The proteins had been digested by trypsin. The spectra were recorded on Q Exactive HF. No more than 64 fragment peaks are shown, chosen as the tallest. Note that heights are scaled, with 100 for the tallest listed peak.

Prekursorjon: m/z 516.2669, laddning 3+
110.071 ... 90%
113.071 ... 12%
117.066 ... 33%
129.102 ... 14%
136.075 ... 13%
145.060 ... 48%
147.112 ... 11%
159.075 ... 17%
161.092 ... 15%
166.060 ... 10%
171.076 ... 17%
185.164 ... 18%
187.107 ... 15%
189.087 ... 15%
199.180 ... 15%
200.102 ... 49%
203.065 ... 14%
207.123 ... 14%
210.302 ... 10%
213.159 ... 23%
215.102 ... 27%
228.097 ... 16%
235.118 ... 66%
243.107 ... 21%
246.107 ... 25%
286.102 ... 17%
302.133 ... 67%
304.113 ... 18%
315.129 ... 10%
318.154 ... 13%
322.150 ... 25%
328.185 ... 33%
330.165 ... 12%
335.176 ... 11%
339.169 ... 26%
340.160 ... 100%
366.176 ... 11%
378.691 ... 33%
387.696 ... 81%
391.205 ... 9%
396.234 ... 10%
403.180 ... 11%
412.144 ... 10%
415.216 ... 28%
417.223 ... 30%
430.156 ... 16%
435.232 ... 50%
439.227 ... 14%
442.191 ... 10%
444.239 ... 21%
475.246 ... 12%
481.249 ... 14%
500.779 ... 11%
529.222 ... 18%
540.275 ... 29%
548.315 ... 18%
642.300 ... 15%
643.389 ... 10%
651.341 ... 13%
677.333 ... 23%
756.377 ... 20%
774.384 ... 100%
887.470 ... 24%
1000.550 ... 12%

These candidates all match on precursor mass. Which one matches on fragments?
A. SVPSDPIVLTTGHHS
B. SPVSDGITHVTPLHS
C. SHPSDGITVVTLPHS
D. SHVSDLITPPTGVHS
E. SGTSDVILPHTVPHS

SGTSDVILPHTVPHS, option E. Matches (b and y ions) = 2 for A, 1 for B, 3 for C, 2 for D and 15 for E.

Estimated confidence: 99%
Peak assignments: 243.107: y2 +HS, 340.160: y3 +P, 439.227: y4 +V, 540.275: y5 +T, 677.333: y6 +H, 339.169: y6²⁺, 774.384: y7 +P, 387.696: y7²⁺, 887.470: y8 +L, 444.239: y8²⁺, 1000.550: y9 +I, 500.779: y9²⁺, 651.341: y12²⁺ +SDV, 145.060: b2 +SG, 246.107: b3 +T, 322.150: y3-H2O, 330.165: y6-H2O²⁺, 756.377: y7-H2O, 378.691: y7-H2O²⁺, 435.232: y8-H2O²⁺, 228.097: b3-H2O, 315.129: b4-H2O, 430.156: b5-H2O, 529.222: b6-H2O, 642.300: b7-H2O, 117.066: a2, 159.075: internal GT, 161.092: internal TS-CO, 171.076: internal TS-H2O, 185.164: internal VI-CO, 187.107: internal DV-CO, 189.087: internal TS, 203.065: internal SD, 207.123: internal PH-CO, 213.159: internal VI, 215.102: internal DV, 235.118: internal PH, 286.102: internal TSD-H2O, 302.133: internal SDV, 304.113: internal TSD, 328.185: internal DVI, 403.180: internal TSDV, 415.216: internal SDVI, 110.071: H immonium